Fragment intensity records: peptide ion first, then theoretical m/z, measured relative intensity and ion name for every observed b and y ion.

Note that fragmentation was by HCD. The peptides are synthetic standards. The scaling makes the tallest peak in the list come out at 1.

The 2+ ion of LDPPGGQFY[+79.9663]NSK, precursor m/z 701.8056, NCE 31
[147.1128] 0.030 "y1"
[229.1183] 0.020 "b2"
[234.1448] 0.020 "y2"
[326.1711] 0.010 "b3"
[348.1878] 0.010 "y3"
[539.2237] 0.210 "y9++"
[587.7501] 1.000 "y10++"
[591.2174] 0.010 "y4"
[645.2635] 0.020 "y11++"
[738.2858] 0.010 "y5"
[923.3658] 0.020 "y7"
[980.3873] 0.040 "y8"
[1077.4401] 0.100 "y9"
[1174.4929] 0.030 "y10"

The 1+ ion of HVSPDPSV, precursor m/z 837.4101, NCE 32
[205.1183] 0.040 "y2"
[237.1346] 0.820 "b2"
[302.1711] 1.000 "y3"
[324.1666] 0.590 "b3"
[417.1980] 0.130 "y4"
[514.2507] 0.400 "y5"
[536.2463] 0.750 "b5"
[601.2828] 0.640 "y6"
[720.3311] 0.050 "b7"

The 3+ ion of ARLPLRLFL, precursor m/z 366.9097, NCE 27
[132.1019] 0.210 "y1"
[228.1455] 0.100 "b2"
[279.1703] 0.050 "y2"
[341.2296] 0.260 "b3"
[354.2374] 1.000 "b6++"
[379.7498] 0.020 "y6++"
[410.7794] 0.460 "b7++"
[484.3136] 0.760 "b8++"
[548.3555] 0.190 "y4"
[551.3664] 0.060 "b5"
[661.4396] 0.080 "y5"
[758.4923] 0.030 "y6"
[820.5516] 0.020 "b7"

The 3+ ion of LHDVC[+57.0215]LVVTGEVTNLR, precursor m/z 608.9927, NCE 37
[175.1190] 0.380 "y1"
[251.1503] 0.260 "b2"
[252.1505] 0.050 "y4++"
[288.2030] 0.110 "y2"
[313.1418] 0.080 "b5++"
[366.1772] 0.240 "b3"
[369.6838] 0.040 "b6++"
[402.2459] 0.140 "y3"
[465.2456] 0.300 "b4"
[503.2936] 0.550 "y4"
[602.3621] 0.640 "y5"
[625.2762] 0.730 "b5"
[731.4046] 0.270 "y6"
[738.3604] 0.840 "b6"
[788.4261] 0.920 "y7"
[837.4287] 0.430 "b7"
[889.4738] 1.000 "y8"
[936.4971] 0.050 "b8"
[988.5422] 0.470 "y9"

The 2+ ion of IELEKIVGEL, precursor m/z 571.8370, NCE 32
[132.1019] 0.280 "y1"
[243.1339] 1.000 "b2"
[261.1445] 0.020 "y2"
[318.1660] 0.040 "y3"
[356.2180] 0.060 "b3"
[417.2344] 0.050 "y4"
[450.7737] 0.020 "y8++"
[530.3184] 0.040 "y5"
[613.3555] 0.150 "b5"
[658.4134] 0.160 "y6"
[726.4396] 0.120 "b6"
[787.4560] 0.250 "y7"
[825.5081] 0.100 "b7"
[882.5295] 0.090 "b8"
[900.5400] 0.580 "y8"
[1011.5721] 0.140 "b9"
[1029.5826] 0.220 "y9"

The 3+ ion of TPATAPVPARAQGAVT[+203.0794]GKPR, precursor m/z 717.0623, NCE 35
[175.1190] 0.010 "y1"
[199.1077] 0.110 "b2"
[270.1448] 0.150 "b3"
[272.1717] 0.020 "y2"
[371.1925] 0.060 "b4"
[442.2296] 0.030 "b5"
[457.2881] 0.010 "y4"
[756.4181] 0.110 "y13++"
[805.9523] 0.030 "y14++"
[806.4407] 0.020 "b9"
[854.4786] 1.000 "y15++"
[889.9972] 0.280 "y16++"
[931.5208] 0.010 "y7"
[940.5211] 0.320 "y17++"
[976.0396] 0.240 "y18++"
[1024.5660] 0.020 "y19++"
[1187.6378] 0.010 "y10"

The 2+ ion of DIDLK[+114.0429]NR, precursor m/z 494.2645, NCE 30
[175.1190] 0.060 "y1"
[229.1183] 0.170 "b2"
[289.1619] 0.110 "y2"
[322.6956] 0.030 "y4++"
[344.1452] 0.180 "b3"
[380.2090] 0.050 "y5++"
[436.7511] 0.030 "y6++"
[531.2997] 0.260 "y3"
[644.3839] 0.230 "y4"
[759.4108] 1.000 "y5"

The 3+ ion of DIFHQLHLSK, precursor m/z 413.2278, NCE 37
[147.1128] 0.480 "y1"
[229.1183] 0.180 "b2"
[234.1448] 1.000 "y2"
[242.6475] 0.050 "y4++"
[321.1557] 0.020 "b5++"
[347.2289] 0.370 "y3"
[431.7483] 0.390 "y7++"
[484.2878] 0.320 "y4"
[505.2825] 0.020 "y8++"
[513.2456] 0.070 "b4"
[597.3719] 0.190 "y5"
[641.3042] 0.090 "b5"
[725.4304] 0.210 "y6"
[754.3882] 0.050 "b6"
[862.4894] 0.040 "y7"

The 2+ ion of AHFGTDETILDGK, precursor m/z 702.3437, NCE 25
[204.1343] 0.200 "y2"
[209.1033] 1.000 "b2"
[319.1612] 0.100 "y3"
[356.1717] 0.350 "b3"
[432.2453] 0.100 "y4"
[666.8251] 0.350 "y12++"
[775.4196] 0.050 "y7"
[972.4421] 0.050 "b9"
[1048.5157] 0.450 "y10"
[1085.5262] 0.100 "b10"
[1195.5841] 0.950 "y11"
[1200.5531] 0.150 "b11"

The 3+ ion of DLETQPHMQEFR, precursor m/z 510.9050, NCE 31
[175.1190] 0.090 "y1"
[229.1183] 0.300 "b2"
[322.1874] 0.230 "y2"
[358.1609] 0.030 "b3"
[424.1976] 0.300 "y6++"
[451.2299] 0.060 "y3"
[472.7240] 1.000 "y7++"
[536.7533] 0.030 "y8++"
[579.2885] 0.170 "y4"
[587.2672] 0.180 "b5"
[605.2639] 0.010 "b10++"
[651.7984] 0.300 "y10++"
[710.3290] 0.340 "y5"
[847.3879] 0.160 "y6"
[944.4407] 0.820 "y7"
[1072.4993] 0.020 "y8"

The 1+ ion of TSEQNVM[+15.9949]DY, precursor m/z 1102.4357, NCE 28
[189.0870] 0.030 "b2"
[297.1081] 0.010 "y2"
[318.1296] 0.060 "b3"
[444.1435] 0.570 "y3"
[446.1881] 0.220 "b4"
[543.2119] 0.660 "y4"
[560.2311] 0.540 "b5"
[657.2549] 0.190 "y5"
[659.2995] 1.000 "b6"
[785.3134] 0.110 "y6"
[806.3349] 0.180 "b7"
[914.3560] 0.030 "y7"
[921.3618] 0.150 "b8"